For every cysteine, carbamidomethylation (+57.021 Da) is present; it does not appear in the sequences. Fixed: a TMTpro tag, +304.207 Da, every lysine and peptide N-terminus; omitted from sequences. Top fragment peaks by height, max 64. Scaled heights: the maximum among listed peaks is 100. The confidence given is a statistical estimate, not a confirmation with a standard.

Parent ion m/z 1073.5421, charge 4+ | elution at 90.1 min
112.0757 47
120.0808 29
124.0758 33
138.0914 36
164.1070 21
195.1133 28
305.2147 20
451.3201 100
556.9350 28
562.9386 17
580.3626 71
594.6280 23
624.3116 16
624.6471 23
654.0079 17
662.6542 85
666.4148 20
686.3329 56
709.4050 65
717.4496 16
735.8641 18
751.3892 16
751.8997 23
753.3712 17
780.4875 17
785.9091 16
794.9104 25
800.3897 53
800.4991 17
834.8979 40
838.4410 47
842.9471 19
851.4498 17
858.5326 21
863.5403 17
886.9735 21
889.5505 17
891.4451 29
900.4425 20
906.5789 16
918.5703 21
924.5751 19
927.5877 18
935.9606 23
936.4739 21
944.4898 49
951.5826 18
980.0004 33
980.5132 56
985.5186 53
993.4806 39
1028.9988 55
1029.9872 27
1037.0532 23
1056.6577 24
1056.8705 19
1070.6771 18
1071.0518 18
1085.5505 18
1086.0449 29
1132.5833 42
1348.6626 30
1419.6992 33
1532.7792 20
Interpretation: KHS[Phospho]DNEAESIADALSSTSNILASEFFEEEK
ID confidence: 90%
Close rivals: nothing close
Molecular formula: C164[13C]21H292N39[15N]6O68P
Theoretical neutral mass: 4290.1039 Da
Cleavages seen: 17 of 29
Source protein: PHD finger protein 3 (PHF3, Q92576)
Location: 1146-1175
Precursor neutral mass: 4290.139 Da
Interpreted peaks: 451.3201 is y1 | 662.6542 is b12+++ | 580.3626 is y2 | 709.4050 is y3 | 686.3329 is b13+++ | 1028.9988 is b13++ | 800.3897 is b8++ | 985.5186 is y5 | 944.4898 is b12-H3PO4++ | 838.4410 is y4 | 1132.5833 is y6 | 834.8979 is b9-H2O++ | 993.4806 is b12++ | 980.0004 is b13-H3PO4++ | 1419.6992 is y9 | 1348.6626 is y8 | 891.4451 is b10-H2O++ | 1086.0449 is b14++ isotope | 120.0808 is Imm-F | 794.9104 is b9-H3PO4++ | 624.6471 is b11+++ isotope | 935.9606 is b11++ | 886.9735 is b11-H3PO4++ | 1532.7792 is y10 | 900.4425 is b10++ | 305.2147 is intact tag | 1085.5505 is b14++ | 735.8641 is b7++ | 562.9386 is b9+++ | 851.4498 is b10-H3PO4++ | 624.3116 is b11+++ | 751.3892 is b8-H3PO4++

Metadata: The specimen is from Homo sapiens. Sample conditions: strain: HEC-50B; material: cells; time: 12 days culture; extract: phosphopeptides (Fe-NTA enrichment); mixed conditions: wild type and MAPK14 knockout, 2D monolayer and 3D spheroid; fraction: 1. Proteolytic enzyme: trypsin. The fragmentation method was HCD, and the measurements were made on Orbitrap Exploris 480.